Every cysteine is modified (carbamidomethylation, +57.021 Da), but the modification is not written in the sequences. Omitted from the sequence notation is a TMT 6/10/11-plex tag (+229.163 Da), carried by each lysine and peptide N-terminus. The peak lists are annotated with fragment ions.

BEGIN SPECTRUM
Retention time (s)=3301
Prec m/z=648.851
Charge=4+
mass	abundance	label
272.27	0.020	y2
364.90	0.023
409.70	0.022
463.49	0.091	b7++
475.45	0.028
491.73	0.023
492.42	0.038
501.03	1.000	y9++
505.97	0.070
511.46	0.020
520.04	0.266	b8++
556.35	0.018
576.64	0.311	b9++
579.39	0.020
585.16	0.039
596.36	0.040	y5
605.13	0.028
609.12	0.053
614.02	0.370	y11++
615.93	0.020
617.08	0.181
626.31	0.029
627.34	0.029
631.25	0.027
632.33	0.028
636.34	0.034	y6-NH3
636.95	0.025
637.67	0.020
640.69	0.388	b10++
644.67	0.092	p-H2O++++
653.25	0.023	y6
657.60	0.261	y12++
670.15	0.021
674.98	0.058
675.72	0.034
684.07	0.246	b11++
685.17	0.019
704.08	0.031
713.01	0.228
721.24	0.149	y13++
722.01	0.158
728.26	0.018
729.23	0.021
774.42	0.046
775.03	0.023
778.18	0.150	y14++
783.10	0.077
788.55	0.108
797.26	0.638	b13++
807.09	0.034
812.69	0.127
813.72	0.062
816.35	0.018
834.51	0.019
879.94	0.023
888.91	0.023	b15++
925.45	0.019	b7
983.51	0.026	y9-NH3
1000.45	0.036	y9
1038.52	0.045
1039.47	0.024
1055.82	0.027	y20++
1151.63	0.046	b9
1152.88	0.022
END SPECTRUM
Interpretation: PRPSSGNLLQSPEPSYGPARPR
Reliability: 99%
Mods: only the fixed ones
Calculated monoisotopic mass: 2591.3771 Da
Explained intensity: 68%
Bonds covered: 11 of 21
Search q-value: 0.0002
From protein: Ras/Rap GTPase-activating protein SynGAP (Syngap1, F6SEU4)
Organism: Mus musculus
Measured neutral mass: 2591.375 Da
Order not fixed by the main ion series: P1-R2, P3-N7, P12-E13, P14-S15, P18-R20, P21-R22

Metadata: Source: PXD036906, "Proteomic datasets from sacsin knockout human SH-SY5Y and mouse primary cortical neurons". Source organism: Mus musculus. Cleaved with trypsin. Fragmentation = CID. The fragment scans are low resolution (about ±0.5 m/z).